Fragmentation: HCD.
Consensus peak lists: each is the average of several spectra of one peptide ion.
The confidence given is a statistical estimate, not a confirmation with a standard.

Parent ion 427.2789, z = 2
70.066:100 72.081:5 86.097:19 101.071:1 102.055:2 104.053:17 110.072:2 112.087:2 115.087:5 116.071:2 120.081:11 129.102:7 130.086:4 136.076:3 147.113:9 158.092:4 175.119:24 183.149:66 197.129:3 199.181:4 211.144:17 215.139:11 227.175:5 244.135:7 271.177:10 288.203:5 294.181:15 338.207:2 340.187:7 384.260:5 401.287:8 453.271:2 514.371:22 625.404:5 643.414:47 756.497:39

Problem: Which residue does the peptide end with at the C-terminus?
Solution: R (arginine).

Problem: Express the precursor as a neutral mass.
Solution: M = (m/z − 1.00728) × 2 = 852.543 Da.

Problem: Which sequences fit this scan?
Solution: PLELLLR (confident)

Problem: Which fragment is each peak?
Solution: 175.119 y1, 288.203 y2, 401.287 y3, 514.371 y4, 643.414 y5, 756.497 y6, 211.144 b2, 340.187 b3, 453.271 b4, 158.092 y1-17, 271.177 y2-17, 384.260 y3-17, 625.404 y5-18, 183.149 a2, 199.181 internal-LL-28, 227.175 internal-LL, 70.066 imm(P), 86.097 imm(L/I), 102.055 imm(E), 112.087 imm(R-17)

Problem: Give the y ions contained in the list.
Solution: y1, y2, y3, y4, y5 and y6.

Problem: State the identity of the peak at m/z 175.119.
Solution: The peak at m/z 175.119 is assigned to y1, which represents the last residue (R), charge 1+.

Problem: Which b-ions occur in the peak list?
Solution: b2, b3 and b4.